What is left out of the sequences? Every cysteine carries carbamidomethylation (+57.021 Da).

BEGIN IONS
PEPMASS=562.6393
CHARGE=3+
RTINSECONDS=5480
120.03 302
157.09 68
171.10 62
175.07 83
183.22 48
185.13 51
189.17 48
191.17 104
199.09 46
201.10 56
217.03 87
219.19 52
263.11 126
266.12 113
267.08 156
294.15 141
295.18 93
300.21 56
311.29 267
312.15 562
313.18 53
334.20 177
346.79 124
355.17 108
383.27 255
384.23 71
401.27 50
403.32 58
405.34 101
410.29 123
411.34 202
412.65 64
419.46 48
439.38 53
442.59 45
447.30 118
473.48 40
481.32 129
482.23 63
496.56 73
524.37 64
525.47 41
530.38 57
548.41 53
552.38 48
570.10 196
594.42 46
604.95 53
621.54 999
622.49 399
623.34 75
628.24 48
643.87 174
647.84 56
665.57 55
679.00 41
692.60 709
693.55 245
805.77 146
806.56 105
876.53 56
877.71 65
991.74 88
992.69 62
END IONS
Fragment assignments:
175.07 → y1
312.15 → y2
411.34 → y3
263.11 → y4++
621.54 → y5
311.29 → y5++
692.60 → y6
346.79 → y6++
805.77 → y7
403.32 → y7++
876.53 → y8
991.74 → y9
496.56 → y9++
570.10 → y10++
217.03 → b2
401.27 → b4
548.41 → b5
294.15 → y2-H2O
383.27 → b4-H2O
530.38 → b5-H2O
189.17 → a2
120.03 → immonium F
384.23 → b4-H2O isotope
622.49 → y5 isotope
693.55 → y6 isotope
992.69 → y9 isotope
Proposed peptides:
1. ESLAFFDAIAPIVHR (firm)
Modifications: none; Elemental formula: C79H120N20O21; Precursor error: +1.4 ppm; Backbone bonds with an ion: 12 of 14; Taxon: Methylorubrum extorquens

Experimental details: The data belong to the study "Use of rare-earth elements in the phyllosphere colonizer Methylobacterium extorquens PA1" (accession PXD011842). The sample was sourced from Methylorubrum extorquens PA1. Experimental condition: strain: PA1; material: bacterial cells. Protease used: trypsin. Acquired on Orbitrap Fusion with HCD. MS2 resolution: low (0.5 m/z tolerance).